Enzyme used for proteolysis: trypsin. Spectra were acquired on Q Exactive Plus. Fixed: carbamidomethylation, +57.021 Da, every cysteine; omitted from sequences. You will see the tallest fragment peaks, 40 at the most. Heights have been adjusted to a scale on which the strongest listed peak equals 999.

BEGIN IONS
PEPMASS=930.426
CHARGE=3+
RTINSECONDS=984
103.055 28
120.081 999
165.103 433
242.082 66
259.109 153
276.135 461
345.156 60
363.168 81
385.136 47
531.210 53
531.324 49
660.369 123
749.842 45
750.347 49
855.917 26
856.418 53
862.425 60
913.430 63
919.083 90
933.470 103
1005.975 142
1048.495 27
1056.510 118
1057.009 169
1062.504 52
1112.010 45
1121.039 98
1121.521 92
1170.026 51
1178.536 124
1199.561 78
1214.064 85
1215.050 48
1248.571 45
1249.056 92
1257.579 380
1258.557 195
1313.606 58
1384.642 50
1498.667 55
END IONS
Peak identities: imm F 120.081, b2+ 276.135, b23++ 1257.579, y19++ isotope 1057.009, b2-NH3+ 259.109, y18++ 1005.975, y21++ 1178.536, y5+ 660.369, y19++ 1056.510, y8+ 933.470, y20++ 1121.039, b23-NH3++ 1249.056, y22++ 1214.064, b3+ 363.168, y10+ 1199.561, y16++ 913.430, b3-H2O+ 345.156, y7+ 862.425, y11+ 1313.606, y13+ 1498.667, y15++ isotope 856.418, b5-H2O+ 531.210, y9+ 1062.504, y21-NH3++ 1170.026, y12+ 1384.642, y13++ isotope 750.347, y4+ 531.324, y13++ 749.842, y20-H2O++ 1112.010, b23-H2O++ 1248.571, y15++ 855.917
Possible identities:
#1 FQSADETGQDLVNANHEASDEVREK: 99%
Mods: none
Molecular formula: C114H177N35O47
Explained intensity: 80%
Backbone bonds with an ion: 18 of 24
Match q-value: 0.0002
Neutral mass: 2788.256 Da
Residues the ladder does not order: F1-Q2, G8-Q9, L11-V12, S19-D20, V22-R23, E24-K25